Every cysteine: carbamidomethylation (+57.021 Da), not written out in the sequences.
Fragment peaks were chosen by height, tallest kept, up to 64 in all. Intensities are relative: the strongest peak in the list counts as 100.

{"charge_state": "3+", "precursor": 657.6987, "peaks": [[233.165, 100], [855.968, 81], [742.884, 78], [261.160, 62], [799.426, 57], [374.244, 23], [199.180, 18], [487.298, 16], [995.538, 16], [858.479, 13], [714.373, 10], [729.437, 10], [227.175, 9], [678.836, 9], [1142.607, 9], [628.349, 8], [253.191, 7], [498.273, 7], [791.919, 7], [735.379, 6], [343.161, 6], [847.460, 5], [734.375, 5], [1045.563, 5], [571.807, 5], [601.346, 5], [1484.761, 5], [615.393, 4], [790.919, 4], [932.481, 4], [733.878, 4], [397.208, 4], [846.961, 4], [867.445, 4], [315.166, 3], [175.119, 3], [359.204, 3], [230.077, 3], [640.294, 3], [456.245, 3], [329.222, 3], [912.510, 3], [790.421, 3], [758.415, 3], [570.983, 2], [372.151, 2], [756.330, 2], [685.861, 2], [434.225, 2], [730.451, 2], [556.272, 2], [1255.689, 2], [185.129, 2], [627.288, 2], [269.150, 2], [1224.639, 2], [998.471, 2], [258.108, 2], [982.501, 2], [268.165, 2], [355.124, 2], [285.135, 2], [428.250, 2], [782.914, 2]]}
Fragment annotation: 487.298 y_4 | 615.393 y_5 | 729.437 y_6 | 858.479 y_7 | 995.538 y_8 | 498.273 y_8^2+ | 1142.607 y_9 | 571.807 y_9^2+ | 1255.689 y_10 | 628.349 y_10^2+ | 685.861 y_11^2+ | 714.373 y_12^2+ | 799.426 y_14^2+ | 855.968 y_15^2+ | 570.983 y_15^3+ | 912.510 y_16^2+ | 261.160 b_2 | 374.244 b_3 | 733.878 y_13-18^2+ | 790.421 y_14-18^2+ | 790.919 y_14-17^2+ | 846.961 y_15-18^2+ | 847.460 y_15-17^2+ | 1224.639 b_11-18 | 782.914 b_14-17^2+ | 233.165 a_2 | 199.180 int IL-28 | 227.175 int IL | 230.077 int GGD | 285.135 int FH | 343.161 int LGGD | 734.375 y_13-18^2+ M+1
Top candidate: FILLGGDLFHENKPSRK (0.99)
Mods: none | Chemical formula: C91H143N25O24 | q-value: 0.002 | Source protein: Double-strand break repair protein MRE11 (MRE11, P49959) | Residues: 54-70 | Residues whose order the peaks leave open: L4-G5, P14-K17

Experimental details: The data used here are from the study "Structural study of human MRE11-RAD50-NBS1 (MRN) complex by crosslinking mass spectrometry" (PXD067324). Biological source: Homo sapiens. MRN (Expi293F) with 80 bp dsDNA, ATP and ATM crosslinked with BS3, SDS-PAGE, in-gel trypsin digestion, C18 StageTips; EASY-nLC 1200 55 cm C18 column, Orbitrap Exploris 480 DDA top10, stepped HCD; xiSEARCH crosslink search. Sample details: material: purified recombinant MRN complex with ATM and DNA; strain: Expi293F (expression host); treatment: BS3 crosslinking with 80 bp dsDNA, ATP and ATM; extract: in-gel trypsin digest. The peptides result from digestion with trypsin. These spectra were measured on Orbitrap Exploris 480. Fragment peaks have been charge-reduced to 1+ wherever their charge could be determined.